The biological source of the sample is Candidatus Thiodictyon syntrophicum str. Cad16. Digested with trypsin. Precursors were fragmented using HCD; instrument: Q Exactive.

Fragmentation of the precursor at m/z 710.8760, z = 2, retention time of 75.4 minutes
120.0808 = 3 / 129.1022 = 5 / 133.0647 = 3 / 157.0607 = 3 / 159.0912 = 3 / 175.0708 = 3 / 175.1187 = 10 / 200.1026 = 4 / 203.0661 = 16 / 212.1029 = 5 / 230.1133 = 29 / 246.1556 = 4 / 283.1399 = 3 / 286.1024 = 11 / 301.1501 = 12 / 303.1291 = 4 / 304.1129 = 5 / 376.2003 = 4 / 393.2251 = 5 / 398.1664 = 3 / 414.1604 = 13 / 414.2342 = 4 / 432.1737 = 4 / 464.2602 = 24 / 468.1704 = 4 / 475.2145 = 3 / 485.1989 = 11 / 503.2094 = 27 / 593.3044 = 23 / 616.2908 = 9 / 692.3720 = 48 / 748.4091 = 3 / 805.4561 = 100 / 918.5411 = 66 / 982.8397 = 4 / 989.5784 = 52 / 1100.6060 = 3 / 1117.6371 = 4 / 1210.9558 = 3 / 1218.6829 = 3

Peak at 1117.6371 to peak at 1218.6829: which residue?
Spacing 101.0458 -> threonine (T), residue mass 101.0477.

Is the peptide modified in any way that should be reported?
None.

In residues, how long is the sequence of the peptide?
Residues: 13.

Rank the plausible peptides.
{"SDTQAIIVEAFAR": "99%"}

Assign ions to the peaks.
- 120.0808: F immonium
- 175.0708: a2
- 175.1187: y1
- 200.1026: internal QA
- 203.0661: b2
- 212.1029: internal TQ-H2O
- 230.1133: internal TQ
- 246.1556: y2
- 283.1399: internal TQA-H2O
- 286.1024: b3-H2O
- 301.1501: internal TQA
- 304.1129: b3
- 376.2003: y3-NH3
- 393.2251: y3
- 414.1604: b4-H2O
- 414.2342: internal TQAI
- 432.1737: b4
- 464.2602: y4
- 475.2145: a5
- 485.1989: b5-H2O
- 503.2094: b5
- 593.3044: y5
- 616.2908: b6
- 692.3720: y6
- 805.4561: y7
- 918.5411: y8
- 989.5784: y9
- 1100.6060: y10-NH3
- 1117.6371: y10
- 1218.6829: y11

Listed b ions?
b2, b3, b4, b5 and b6.

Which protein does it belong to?
2,3,4,5-tetrahydropyridine-2,6-dicarboxylate N-succinyltransferase (dapD, A0A2K8U6Y6), residues 2 to 14.

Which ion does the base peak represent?
m/z 805.4561 is y7: the last 7 residues (IVEAFAR), charge 1+.

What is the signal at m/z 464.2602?
m/z 464.2602 is due to y4, that is, the last 4 residues (AFAR), charge 1+.